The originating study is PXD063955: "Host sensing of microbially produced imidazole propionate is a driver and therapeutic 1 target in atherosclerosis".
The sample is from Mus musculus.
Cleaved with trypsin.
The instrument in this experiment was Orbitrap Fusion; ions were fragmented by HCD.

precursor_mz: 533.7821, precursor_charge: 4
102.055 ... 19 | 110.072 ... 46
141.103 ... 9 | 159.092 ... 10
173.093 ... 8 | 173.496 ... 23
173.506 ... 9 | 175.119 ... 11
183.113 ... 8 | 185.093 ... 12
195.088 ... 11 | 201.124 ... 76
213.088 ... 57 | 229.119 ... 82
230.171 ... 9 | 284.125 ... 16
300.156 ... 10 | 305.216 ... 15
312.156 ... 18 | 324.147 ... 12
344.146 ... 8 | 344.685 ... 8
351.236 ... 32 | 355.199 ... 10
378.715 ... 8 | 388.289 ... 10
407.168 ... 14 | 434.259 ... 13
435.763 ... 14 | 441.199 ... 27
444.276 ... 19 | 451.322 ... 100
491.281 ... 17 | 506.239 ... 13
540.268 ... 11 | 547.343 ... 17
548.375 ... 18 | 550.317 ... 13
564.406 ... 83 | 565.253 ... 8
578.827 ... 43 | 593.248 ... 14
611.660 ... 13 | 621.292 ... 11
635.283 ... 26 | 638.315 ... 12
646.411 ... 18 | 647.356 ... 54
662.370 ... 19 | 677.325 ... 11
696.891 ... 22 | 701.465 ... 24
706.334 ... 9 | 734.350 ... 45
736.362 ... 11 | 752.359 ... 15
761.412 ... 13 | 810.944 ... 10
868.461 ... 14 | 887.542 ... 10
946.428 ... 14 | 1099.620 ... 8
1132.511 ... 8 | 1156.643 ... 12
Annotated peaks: 451.322 -> y1 +K[TMTpro], 564.406 -> y2 +L, 701.465 -> y3 +H, 351.236 -> y3++, 887.542 -> y4 +W, 444.276 -> y4++, 1099.620 -> y6 +PD, 550.317 -> y6++, 1156.643 -> y7 +G, 578.827 -> y7++, 647.356 -> y8++ +H, 696.891 -> y9++ +V, 761.412 -> y10++ +E, 810.944 -> y11++ +V, 868.461 -> y12++ +D, 611.660 -> y13+++ +P, 229.119 -> b2 +VE, 300.156 -> b3 +A, 435.763 -> y4-NH3++, 201.124 -> a2, 185.093 -> PD-CO internal, 195.088 -> HG internal, 213.088 -> PD internal, 284.125 -> APD internal, 312.156 -> PDV internal, 324.147 -> WH internal, 344.146 -> DVE internal, 407.168 -> HGPD internal, 441.199 -> PDVE internal, 540.268 -> PDVEV internal, 677.325 -> PDVEVH internal, 102.055 -> immonium E, 110.072 -> immonium H, 159.092 -> immonium W, 305.216 -> intact tag
Suggested sequence: VEAPDVEVHGPDWHLK[TMTpro]
Confidence: 99%
PTMs: a TMTpro tag on K16
Cleavages seen: 13 of 15
Organism: Mus musculus
Stretches of unproven order: V1-E2, P11-D12